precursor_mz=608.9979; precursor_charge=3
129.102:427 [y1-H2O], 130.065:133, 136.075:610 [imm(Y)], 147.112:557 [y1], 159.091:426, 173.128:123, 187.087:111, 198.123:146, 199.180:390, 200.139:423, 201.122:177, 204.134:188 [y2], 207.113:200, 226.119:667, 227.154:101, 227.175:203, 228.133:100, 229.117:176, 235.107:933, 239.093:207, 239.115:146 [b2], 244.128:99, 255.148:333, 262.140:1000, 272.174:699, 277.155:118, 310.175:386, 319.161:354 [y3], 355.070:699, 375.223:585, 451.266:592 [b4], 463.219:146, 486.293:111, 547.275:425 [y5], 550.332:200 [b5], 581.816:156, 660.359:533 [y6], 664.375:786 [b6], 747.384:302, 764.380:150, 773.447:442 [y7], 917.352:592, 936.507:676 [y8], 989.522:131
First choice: HTLVVNPQYLILDDGK (secure)
PTMs: none
Elemental formula: C83H133N21O25
Mass error: -3.4 ppm
Share of listed intensity explained: 37%
Protein match: FKBP12-associated protein 1 (FAP1, P53971)
Position in protein: 881-896
Taxon: Saccharomyces cerevisiae
Residues whose order the peaks leave open: H1-T2, L3-V4, P7-Q8, L12-D13

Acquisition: In terms of species, the sample is from Saccharomyces cerevisiae. The study tests whether N-terminal acetyltransferases NatA, NatB and NatC bind translating ribosomes that make specific sets of proteins, especially mitochondrial precursors for NatC. Protein A-tagged catalytic subunits (Ard1p, Nat3p, Mak3p) were immunoprecipitated by selective translating ribosome affinity purification, with an untagged strain as control. Co-purified proteins were identified by label-free LC-MS/MS in two independent experiments. Recorded for this sample: strain: BY4741; material: cells; genotype: ARD1-protein A tagged; treatment: bait Ard1p (NatA); extract: IgG affinity purification of translating ribosomes (sel-TRAP). Digest: trypsin. The spectra come from Q Exactive, and fragmentation was by HCD.